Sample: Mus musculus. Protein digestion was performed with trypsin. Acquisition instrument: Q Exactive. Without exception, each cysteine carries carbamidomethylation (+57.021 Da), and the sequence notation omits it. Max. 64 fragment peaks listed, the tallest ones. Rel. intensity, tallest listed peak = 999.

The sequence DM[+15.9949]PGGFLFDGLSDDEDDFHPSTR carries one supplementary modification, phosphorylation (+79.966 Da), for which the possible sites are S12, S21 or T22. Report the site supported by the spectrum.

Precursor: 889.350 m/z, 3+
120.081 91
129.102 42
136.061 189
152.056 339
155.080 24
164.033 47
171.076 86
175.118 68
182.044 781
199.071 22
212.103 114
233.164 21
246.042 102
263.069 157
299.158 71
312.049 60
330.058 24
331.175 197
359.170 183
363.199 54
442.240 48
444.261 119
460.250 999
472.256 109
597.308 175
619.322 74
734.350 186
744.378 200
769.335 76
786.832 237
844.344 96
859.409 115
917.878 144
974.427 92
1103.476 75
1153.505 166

The ions y4 at 460.250, y5 at 597.308 and y6 at 744.378 fit S12 and not S21. Looking at y4 at 460.250, y5 at 597.308 and y6 at 744.378, the match is with S12, not with T22. The modification lies on S12, hence DM[+15.9949]PGGFLFDGLS[+79.9663]DDEDDFHPSTR.

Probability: 99%
Explained peaks:
| m/z | ion |
|---|---|
| 175.118 | y1 |
| 363.199 | y3 |
| 460.250 | y4 |
| 597.308 | y5 |
| 299.158 | y5++ |
| 744.378 | y6 |
| 859.409 | y7 |
| 974.427 | y8 |
| 1103.476 | y9 |
| 263.069 | b2 |
| 442.240 | y4-H2O |
| 786.832 | y14-H3PO4++ |
| 844.344 | y15-H3PO4++ |
| 917.878 | y16-H3PO4++ |
| 1153.505 | y21-H3PO4++ |
| 199.071 | b2-CH4SO |
| 155.080 | int PG |
| 212.103 | int PGG |
| 359.170 | int PGGF |
| 472.256 | int PGGFL |
| 619.322 | int PGGFLF |
| 120.081 | immonium F |